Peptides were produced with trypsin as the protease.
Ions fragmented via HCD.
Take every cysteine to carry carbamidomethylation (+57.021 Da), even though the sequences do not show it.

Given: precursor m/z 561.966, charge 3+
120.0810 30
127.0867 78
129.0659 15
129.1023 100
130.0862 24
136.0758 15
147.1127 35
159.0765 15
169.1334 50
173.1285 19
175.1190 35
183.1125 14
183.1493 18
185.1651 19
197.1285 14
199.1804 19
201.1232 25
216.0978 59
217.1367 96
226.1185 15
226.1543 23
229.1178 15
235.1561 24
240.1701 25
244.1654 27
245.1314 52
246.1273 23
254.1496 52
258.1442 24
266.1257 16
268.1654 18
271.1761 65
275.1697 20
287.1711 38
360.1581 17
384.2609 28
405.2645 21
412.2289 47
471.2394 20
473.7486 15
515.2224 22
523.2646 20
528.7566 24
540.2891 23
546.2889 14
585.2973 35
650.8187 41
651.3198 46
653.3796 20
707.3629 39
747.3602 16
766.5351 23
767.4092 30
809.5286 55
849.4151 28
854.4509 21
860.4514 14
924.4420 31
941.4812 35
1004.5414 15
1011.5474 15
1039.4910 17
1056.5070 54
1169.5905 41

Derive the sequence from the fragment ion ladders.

Since the precursor at m/z 561.966 has charge 3+, its neutral mass is 1682.876 Da.

y-ion series, C-terminus onward, starting at 19.018 (water plus a proton):
y1 147.1127: +128.0949 = K
y2 275.1697: +128.0570 = Q
y3 412.2289: +137.0592 = H
y4 540.2891: +128.0602 = Q
y5 653.3796: +113.0905 = L/I
y6 767.4092: +114.0296 = N
y7 854.4509: +87.0417 = S
y8 941.4812: +87.0303 = S
y9 1056.5070: +115.0258 = D
y10 1169.5905: +113.0835 = L/I
Delta mass, final y ion to intact peptide (MH+): 514.29 = an unread stretch

b ions read from the N-terminal end; the starting point is a proton (1.007):
b? 271.1761: +270.1688 = an unread stretch
b? 384.2609: +113.0848 = L/I

The complement of y 1169.5905 lies 131.04 from b 384.2609: M

These steps get as far as <270.1688>LMLDSSNLQHQK, leaving the gaps open. I and L are not distinguished.

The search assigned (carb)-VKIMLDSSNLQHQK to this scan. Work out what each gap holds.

The gap of 270.1688 is (carb)-VK, calculated 270.169.
The whole peptide comes to 1682.877 Da, against 1682.876 measured.

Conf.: secure
Fragment matches: 127.0867 b2-H2O(2+), 129.1023 y1-H2O, 130.0862 y1-NH3, 147.1127 y1, 201.1232 internal-LD-CO, 217.1367 internal-IM-CO, 229.1178 internal-LD, 245.1314 internal-IM, 254.1496 b2-NH3, 258.1442 y2-NH3, 266.1257 internal-QH, 271.1761 b2, 275.1697 y2, 360.1581 internal-MLD, 384.2609 b3, 412.2289 y3, 471.2394 y8(2+), 523.2646 y4-NH3, 528.7566 y9(2+), 540.2891 y4, 585.2973 y10(2+), 650.8187 y11(2+), 651.3198 y11(2+) iso1, 653.3796 y5, 707.3629 y12(2+), 767.4092 y6, 854.4509 y7, 924.4420 y8-NH3, 941.4812 y8, 1039.4910 y9-NH3, 1056.5070 y9, 1169.5905 y10